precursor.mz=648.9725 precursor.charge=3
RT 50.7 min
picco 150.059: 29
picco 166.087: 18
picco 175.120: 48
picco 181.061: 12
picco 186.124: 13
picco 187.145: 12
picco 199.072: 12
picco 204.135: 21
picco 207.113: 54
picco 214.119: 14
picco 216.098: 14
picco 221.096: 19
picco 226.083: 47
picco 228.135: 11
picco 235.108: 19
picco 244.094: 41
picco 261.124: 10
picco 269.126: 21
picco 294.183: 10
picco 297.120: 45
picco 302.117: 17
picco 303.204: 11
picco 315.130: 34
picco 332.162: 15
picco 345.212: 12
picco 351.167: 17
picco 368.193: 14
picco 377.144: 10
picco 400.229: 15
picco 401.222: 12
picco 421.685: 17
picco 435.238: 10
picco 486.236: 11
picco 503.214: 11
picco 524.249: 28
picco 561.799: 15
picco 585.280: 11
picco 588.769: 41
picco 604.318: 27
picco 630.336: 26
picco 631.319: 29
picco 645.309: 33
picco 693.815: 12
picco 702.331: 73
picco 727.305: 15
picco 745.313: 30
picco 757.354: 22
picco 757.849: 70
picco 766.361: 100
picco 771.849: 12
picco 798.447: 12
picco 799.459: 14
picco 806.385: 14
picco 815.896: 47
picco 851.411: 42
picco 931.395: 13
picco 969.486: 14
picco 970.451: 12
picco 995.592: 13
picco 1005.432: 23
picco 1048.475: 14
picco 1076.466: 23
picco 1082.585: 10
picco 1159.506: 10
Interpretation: ENAVQNIEVC[Carbamidomethyl]C[Carbamidomethyl]ARPER (prob. 0.99)
Formula: C77H129N27O28S2
Theoretical neutral mass: 1943.8942 Da
Mass error: +0.8 ppm
Explained intensity: 49%
Bond coverage: 8 of 15
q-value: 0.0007
Residues the ladder does not order: E1-N2, V9-E15
Matched peaks:
picco 150.059: 29 unknown
picco 166.087: 18 unknown
picco 175.120: 48 y1
picco 181.061: 12 unknown
picco 186.124: 13 unknown
picco 187.145: 12 unknown
picco 199.072: 12 unknown
picco 204.135: 21 unknown
picco 207.113: 54 unknown
picco 214.119: 14 unknown
picco 216.098: 14 a2
picco 221.096: 19 unknown
picco 226.083: 47 b2-H2O
picco 228.135: 11 int(VQ)
picco 235.108: 19 unknown
picco 244.094: 41 b2
picco 261.124: 10 unknown
picco 269.126: 21 unknown
picco 294.183: 10 unknown
picco 297.120: 45 b3-H2O
picco 302.117: 17 unknown
picco 303.204: 11 unknown
picco 315.130: 34 b3
picco 332.162: 15 unknown
picco 345.212: 12 unknown
picco 351.167: 17 unknown
picco 368.193: 14 unknown
picco 377.144: 10 unknown
picco 400.229: 15 unknown
picco 401.222: 12 unknown
picco 421.685: 17 unknown
picco 435.238: 10 unknown
picco 486.236: 11 unknown
picco 503.214: 11 unknown
picco 524.249: 28 y8^2
picco 561.799: 15 unknown
picco 585.280: 11 unknown
picco 588.769: 41 y9^2
picco 604.318: 27 unknown
picco 630.336: 26 unknown
picco 631.319: 29 unknown
picco 645.309: 33 y10^2
picco 693.815: 12 y11-NH3^2
picco 702.331: 73 y11^2
picco 727.305: 15 unknown
picco 745.313: 30 unknown
picco 757.354: 22 y12-H2O^2
picco 757.849: 70 y12-NH3^2
picco 766.361: 100 y12^2
picco 771.849: 12 unknown
picco 798.447: 12 unknown
picco 799.459: 14 unknown
picco 806.385: 14 unknown
picco 815.896: 47 y13^2
picco 851.411: 42 y14^2
picco 931.395: 13 y7-NH3
picco 969.486: 14 unknown
picco 970.451: 12 unknown
picco 995.592: 13 unknown
picco 1005.432: 23 unknown
picco 1048.475: 14 unknown
picco 1076.466: 23 unknown
picco 1082.585: 10 unknown
picco 1159.506: 10 y9-NH3

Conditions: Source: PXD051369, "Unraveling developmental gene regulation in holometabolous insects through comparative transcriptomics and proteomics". Sample species: Bombyx mori. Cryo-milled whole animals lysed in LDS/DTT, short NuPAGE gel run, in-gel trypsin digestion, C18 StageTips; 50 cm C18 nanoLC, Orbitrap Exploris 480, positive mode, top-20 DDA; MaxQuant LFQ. Experimental condition: material: whole animal; time: pupa, day 3 post-pupation; stage: pupa. Digestion was done with trypsin. The spectra come from Orbitrap Exploris 480, and fragmentation was by HCD.